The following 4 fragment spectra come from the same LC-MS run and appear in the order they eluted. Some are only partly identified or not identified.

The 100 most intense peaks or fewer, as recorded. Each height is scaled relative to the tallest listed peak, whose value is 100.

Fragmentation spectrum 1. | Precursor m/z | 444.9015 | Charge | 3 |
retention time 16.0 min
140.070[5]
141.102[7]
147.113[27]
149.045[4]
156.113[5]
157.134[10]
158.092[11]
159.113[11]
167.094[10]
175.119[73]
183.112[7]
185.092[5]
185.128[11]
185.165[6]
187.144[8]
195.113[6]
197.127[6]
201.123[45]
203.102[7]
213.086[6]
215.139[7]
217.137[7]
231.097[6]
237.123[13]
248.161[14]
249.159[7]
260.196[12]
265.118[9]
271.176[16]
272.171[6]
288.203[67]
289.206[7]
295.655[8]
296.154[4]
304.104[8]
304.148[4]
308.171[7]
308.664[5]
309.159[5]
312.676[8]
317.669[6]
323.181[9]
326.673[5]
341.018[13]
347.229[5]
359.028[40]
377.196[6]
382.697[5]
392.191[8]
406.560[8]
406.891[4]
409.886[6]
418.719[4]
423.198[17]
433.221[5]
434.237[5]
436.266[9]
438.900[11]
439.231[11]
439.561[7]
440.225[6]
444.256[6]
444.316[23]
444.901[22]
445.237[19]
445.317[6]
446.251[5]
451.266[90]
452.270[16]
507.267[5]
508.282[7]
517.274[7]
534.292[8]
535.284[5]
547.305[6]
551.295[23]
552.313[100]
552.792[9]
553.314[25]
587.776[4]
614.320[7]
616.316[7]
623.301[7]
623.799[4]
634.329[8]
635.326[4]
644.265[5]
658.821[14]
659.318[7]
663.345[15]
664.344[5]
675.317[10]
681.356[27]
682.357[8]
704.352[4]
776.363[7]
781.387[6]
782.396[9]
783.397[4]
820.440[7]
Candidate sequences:
1) (+57.02)-DLHKTETYLR - toss-up, 45%
2) DLH(+57.02)KTETYLR - long shot, 30%
Measured neutral mass: 1331.683 Da
Fragment ions under the best match:
ion	m/z
y1-NH3	158.092
y1	175.119
TE-CO internal	203.102
TE-H2O internal	213.086
TE internal	231.097
TY-CO internal	237.123
TY internal	265.118
y2-NH3	271.176
y2	288.203
y2 isotope	289.206
b5-H2O 2+	317.669
b5 2+	326.673
y6-H2O 2+	382.697
b3	423.198
y3-NH3	434.237
prec-H2O 3+	438.900
prec-H2O 3+ isotope	439.231
prec-H2O 3+ 2nd isotope	439.561
prec 3+	444.901
prec 3+ isotope	445.237
y3	451.266
y3 isotope	452.270
y4-NH3	535.284
b4	551.295
y4	552.313
y4 isotope	553.314
b5-H2O	634.329
b5-H2O isotope	635.326
y5-H2O	663.345
y5-H2O isotope	664.344
y5	681.356
y5 isotope	682.357
b6	781.387
y6	782.396
y6 isotope	783.397

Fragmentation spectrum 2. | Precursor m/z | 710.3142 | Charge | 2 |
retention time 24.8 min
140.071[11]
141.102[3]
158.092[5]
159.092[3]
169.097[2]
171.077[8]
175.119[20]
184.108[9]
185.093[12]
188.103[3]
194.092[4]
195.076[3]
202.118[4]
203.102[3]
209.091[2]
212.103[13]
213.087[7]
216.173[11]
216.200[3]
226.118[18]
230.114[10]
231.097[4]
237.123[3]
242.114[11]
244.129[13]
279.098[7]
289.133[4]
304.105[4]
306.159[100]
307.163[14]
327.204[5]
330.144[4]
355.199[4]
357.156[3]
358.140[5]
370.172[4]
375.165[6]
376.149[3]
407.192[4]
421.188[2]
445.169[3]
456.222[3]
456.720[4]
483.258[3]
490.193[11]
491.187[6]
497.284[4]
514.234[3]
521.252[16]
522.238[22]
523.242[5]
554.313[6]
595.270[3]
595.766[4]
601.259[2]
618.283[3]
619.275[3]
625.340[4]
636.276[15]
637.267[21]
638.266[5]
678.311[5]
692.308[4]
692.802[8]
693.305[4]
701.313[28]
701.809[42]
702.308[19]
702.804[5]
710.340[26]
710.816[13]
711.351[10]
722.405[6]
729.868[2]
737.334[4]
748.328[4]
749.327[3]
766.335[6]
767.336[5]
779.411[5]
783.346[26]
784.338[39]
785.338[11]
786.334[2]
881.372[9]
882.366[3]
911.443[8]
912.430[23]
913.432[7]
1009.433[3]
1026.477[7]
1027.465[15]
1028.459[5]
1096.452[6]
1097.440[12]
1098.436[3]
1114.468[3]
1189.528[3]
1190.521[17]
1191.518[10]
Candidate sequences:
1) QTYDKFDTN(+0.98)MR - near certain, 99%
Elemental formula: C60H90N16O22S
Bond coverage: 9 of 10
Measured neutral mass: 1418.614 Da
Fragment ions:
ion	m/z
y1-NH3	158.092
y1	175.119
a2	202.118
b2-H2O	212.103
b2-NH3	213.087
b2	230.114
DK internal	244.129
YD internal	279.098
y2-NH3	289.133
y2	306.159
y2 isotope	307.163
b3-H2O	375.165
b3-NH3	376.149
YDK internal	407.192
y3	421.188
y7 2+	456.720
b4-H2O	490.193
b4-NH3	491.187
y8 2+	514.234
y4	522.238
y4 isotope	523.242
y9 2+	595.766
b5-H2O	618.283
b5-NH3	619.275
y5	637.267
y5 isotope	638.266
prec-H2O 2+	701.313
prec-NH3 2+	701.809
prec-NH3 2+ isotope	702.308
prec-NH3 2+ 2nd isotope	702.804
b6-NH3	766.335
b6-NH3 isotope	767.336
y6	784.338
y6 isotope	785.338
y6 2nd isotope	786.334
b7-NH3	881.372
y7	912.430
y7 isotope	913.432
y8-H2O	1009.433
y8	1027.465
y8 isotope	1028.459
b9-H2O	1096.452
b9-NH3	1097.440
b9-NH3 isotope	1098.436
b9	1114.468
y9	1190.521
y9 isotope	1191.518

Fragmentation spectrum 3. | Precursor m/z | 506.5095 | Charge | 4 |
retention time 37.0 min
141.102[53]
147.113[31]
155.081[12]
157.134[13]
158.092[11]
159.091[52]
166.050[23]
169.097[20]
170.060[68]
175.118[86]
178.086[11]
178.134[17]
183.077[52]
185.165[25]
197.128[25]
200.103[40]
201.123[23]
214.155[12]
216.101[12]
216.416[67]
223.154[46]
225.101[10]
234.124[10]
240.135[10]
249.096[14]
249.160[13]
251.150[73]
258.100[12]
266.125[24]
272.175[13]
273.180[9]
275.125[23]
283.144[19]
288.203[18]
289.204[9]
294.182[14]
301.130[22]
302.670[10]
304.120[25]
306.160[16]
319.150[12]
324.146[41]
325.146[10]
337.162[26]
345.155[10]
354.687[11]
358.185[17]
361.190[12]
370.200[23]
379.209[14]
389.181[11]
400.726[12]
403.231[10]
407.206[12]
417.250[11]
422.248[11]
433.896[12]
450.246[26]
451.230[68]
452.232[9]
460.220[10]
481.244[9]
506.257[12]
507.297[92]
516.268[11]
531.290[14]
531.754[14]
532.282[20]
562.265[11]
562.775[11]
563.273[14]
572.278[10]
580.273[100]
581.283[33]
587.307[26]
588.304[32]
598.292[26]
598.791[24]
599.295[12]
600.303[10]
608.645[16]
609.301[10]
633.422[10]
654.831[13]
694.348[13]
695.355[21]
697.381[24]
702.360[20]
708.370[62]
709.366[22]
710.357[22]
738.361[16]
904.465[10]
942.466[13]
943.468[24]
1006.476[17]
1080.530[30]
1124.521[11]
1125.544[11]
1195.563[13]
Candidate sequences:
1) AQHLHQLAAD(-18.01)TFKEFER - toss-up, 40%
2) AQHLHQLAADT(-18.01)FKEFER - toss-up, 40%
Measured neutral mass: 2022.009 Da
Fragment ions under the best match:
ion	m/z
y1-NH3	158.092
y1	175.118
b2-NH3	183.077
b2	200.103
b3-H2O	319.150
b3	337.162
y5 2+	354.687
b6 2+	358.185
QHL internal	379.209
a4	422.248
b4	450.246
y3	451.230
y3 isotope	452.232
QHLH internal	516.268
y4-H2O	562.265
y9 2+	562.775
y9 2+ isotope	563.273
y4	580.273
b5	587.307
y10 2+	598.292
y10 2+ isotope	598.791
y10 2+ 2nd isotope	599.295
y15 3+	608.645
y11 2+	654.831
y5	708.370
y12-NH3 2+	710.357
y10	1195.563

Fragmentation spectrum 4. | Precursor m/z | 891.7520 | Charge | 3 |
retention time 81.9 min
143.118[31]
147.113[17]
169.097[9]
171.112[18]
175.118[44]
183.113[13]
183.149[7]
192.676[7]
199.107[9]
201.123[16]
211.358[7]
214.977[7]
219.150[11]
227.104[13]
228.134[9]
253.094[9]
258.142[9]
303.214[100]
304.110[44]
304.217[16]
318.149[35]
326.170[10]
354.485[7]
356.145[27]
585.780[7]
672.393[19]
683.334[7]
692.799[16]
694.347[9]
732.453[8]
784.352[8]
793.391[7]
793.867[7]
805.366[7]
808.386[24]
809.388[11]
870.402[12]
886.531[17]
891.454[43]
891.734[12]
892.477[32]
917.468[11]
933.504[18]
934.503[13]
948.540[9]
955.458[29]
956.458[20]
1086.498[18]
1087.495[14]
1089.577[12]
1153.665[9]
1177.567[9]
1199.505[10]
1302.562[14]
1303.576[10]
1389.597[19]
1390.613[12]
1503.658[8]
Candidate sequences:
1) AVM(+15.99)VSHYIHDLSSEMFNEFDKR isolated at M+2 - near certain, 98%
Elemental formula: C117H175N31O37S2
Bond coverage: 11 of 21
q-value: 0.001
Measured neutral mass: 2672.234 Da (M+2 peak)
Fragment ions:
ion	m/z
a2	143.118
b2	171.112
y1	175.118
LS-H2O internal	183.113
LS internal	201.123
HD internal	253.094
y2	303.214
y2 isotope	304.217
b3	318.149
y5	694.347
b14-H2O 2+	784.352
y6	808.386
y6 isotope	809.388
b8	917.468
y7	955.458
y7 isotope	956.458
y8	1086.498
y8 isotope	1087.495
y19 2+	1177.567
y10	1302.562
y10 isotope	1303.576
y11	1389.597

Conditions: Organism of origin: Bos taurus. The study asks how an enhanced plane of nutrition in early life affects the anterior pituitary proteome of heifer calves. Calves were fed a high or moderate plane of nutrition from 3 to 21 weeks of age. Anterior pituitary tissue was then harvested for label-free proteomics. Enzyme: trypsin. MS2 spectra: HCD, acquired on Q Exactive HF.